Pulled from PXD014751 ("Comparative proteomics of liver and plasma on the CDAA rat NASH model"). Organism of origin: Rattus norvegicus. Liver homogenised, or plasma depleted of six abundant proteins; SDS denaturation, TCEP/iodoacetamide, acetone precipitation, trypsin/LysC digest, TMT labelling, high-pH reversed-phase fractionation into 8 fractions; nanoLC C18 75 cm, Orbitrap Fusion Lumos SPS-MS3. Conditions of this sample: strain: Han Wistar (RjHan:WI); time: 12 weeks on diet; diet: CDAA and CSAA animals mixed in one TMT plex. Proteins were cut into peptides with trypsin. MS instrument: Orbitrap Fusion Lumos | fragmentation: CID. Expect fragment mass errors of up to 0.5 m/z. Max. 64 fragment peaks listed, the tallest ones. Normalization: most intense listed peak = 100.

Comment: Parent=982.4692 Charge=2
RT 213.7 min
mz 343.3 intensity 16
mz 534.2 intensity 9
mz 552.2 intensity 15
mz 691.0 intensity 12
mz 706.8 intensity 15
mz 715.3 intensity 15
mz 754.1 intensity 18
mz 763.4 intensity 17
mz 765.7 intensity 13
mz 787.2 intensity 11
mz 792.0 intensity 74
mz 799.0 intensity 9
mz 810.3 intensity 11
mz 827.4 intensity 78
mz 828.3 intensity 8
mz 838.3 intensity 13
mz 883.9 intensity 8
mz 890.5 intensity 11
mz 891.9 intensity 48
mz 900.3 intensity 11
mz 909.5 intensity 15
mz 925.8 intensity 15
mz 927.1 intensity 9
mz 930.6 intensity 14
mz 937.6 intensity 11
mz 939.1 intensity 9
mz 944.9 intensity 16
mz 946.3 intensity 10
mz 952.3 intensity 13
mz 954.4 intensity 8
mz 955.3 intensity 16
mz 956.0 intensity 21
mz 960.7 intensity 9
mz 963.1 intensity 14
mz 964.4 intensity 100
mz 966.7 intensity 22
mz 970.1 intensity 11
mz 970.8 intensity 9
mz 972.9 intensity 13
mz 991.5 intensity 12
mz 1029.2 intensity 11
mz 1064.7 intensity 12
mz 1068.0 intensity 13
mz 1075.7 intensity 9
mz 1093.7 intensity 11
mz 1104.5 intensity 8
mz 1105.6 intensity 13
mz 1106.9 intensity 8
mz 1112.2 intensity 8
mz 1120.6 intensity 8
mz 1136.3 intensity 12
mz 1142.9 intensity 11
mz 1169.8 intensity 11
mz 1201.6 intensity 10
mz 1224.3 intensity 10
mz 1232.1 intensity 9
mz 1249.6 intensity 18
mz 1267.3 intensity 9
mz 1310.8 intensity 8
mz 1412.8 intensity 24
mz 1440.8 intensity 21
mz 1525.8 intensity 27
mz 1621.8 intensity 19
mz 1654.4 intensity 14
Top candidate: (+229.16)-LPEGTTYEEYLGAEY (confidence 0.99)
PTMs: a TMT 6/10/11-plex tag on the N-terminus
Elemental formula: C87[13C]4H131N16[15N]O31
Monoisotopic mass: 1962.9301 Da
Precursor error: -3.2 ppm
Explained intensity: 15%
Backbone bonds with an ion: 6 of 14
Termini: one end was not made by the enzyme
Assigned peaks: 552.2 [y5], 715.3 [y6], 1621.8 [y14], 343.3 [b1], 991.5 [b7], 1120.6 [b8], 1249.6 [b9], 1412.8 [b10], 1525.8 [b11]